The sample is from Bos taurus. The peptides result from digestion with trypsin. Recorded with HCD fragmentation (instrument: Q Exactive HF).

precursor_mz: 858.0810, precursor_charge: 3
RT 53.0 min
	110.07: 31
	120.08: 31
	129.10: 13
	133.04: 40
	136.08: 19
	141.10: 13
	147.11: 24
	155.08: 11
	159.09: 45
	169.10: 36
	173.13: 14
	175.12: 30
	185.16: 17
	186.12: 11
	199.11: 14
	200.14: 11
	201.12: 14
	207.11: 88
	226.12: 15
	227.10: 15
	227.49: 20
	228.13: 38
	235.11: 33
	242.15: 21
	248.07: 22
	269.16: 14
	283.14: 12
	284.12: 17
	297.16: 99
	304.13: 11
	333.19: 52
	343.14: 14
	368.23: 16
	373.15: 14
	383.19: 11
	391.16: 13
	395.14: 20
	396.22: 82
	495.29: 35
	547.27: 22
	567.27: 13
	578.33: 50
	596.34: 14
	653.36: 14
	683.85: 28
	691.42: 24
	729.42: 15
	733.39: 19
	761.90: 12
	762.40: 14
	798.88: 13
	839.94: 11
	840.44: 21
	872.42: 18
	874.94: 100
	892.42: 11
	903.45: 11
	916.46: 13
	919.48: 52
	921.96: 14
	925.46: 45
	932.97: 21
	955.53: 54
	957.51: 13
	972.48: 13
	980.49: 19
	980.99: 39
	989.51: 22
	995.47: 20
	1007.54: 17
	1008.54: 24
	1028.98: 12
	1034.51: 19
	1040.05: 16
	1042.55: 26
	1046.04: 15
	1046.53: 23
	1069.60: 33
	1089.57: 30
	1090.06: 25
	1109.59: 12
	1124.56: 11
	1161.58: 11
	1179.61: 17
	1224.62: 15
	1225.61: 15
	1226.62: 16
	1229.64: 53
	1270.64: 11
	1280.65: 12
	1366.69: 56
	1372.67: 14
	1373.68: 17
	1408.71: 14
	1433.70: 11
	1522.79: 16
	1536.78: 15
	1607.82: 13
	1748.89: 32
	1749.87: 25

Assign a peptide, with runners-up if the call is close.
  SFC(+57.02)SLQTPEGVHC(+57.02)LVGFTLTYR - 0.99

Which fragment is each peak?
874.94 y15(2+), 207.11 a2, 1366.69 y11, 1229.64 y10, 925.46 y16(2+), 133.04 Imm-C(cam), 980.99 y17-NH3(2+), 235.11 b2, 1069.60 y9, 1748.89 y15, 120.08 Imm-F, 110.07 Imm-H, 1089.57 y19(2+), 175.12 y1, 683.85 y11(2+), 1046.53 y18(2+)+i, 989.51 y17(2+), 840.44 y7-NH3, 395.14 b3, 980.49 y17-H2O(2+), 733.39 y12(2+), 136.08 Imm-Y, 284.12 internal PEG, 1522.79 y13, 1046.04 y18(2+), 762.40 y13(2+)+i, 653.36 y5, 916.46 y16-H2O(2+), 761.90 y13(2+), 383.19 internal PEGV